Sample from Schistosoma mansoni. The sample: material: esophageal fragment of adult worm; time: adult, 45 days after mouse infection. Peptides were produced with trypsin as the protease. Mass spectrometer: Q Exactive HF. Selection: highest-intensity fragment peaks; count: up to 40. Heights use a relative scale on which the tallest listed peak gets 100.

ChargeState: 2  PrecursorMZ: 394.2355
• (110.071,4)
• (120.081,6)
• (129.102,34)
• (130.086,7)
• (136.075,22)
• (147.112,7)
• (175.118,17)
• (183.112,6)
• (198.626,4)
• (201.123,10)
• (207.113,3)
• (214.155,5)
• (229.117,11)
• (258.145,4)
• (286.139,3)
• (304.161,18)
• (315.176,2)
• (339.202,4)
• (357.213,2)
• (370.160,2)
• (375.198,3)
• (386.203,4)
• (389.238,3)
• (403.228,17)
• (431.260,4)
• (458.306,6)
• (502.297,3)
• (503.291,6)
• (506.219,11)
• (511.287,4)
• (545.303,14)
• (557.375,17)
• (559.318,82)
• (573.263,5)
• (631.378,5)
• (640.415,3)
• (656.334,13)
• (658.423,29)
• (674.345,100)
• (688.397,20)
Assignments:
  129.10 a2
  130.09 y1-NH3
  147.11 y1
  339.20 b4-H2O
  357.21 b4
  431.26 y4
  631.38 y6
  688.40 y7
Proposed sequence: VGSLANVK
Match probability: 0.99
Precursor mass error: -4.4 ppm
Explained intensity: 16%
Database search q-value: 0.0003
Source protein: Microtubule-associated protein (A0A3Q0KRD3)
Protein positions: 336-343
Organism: Schistosoma mansoni
Neutral mass: 786.456 Da
Stretches of unproven order: S3-L4, A5-V7
Probably co-isolated: IDGVVER, 2+, precursor 394.22. Ions: y1 175.12, b2 229.12, b3 286.14, y2 304.16, y3 403.23, y4 502.30, y5 559.32, y6 674.35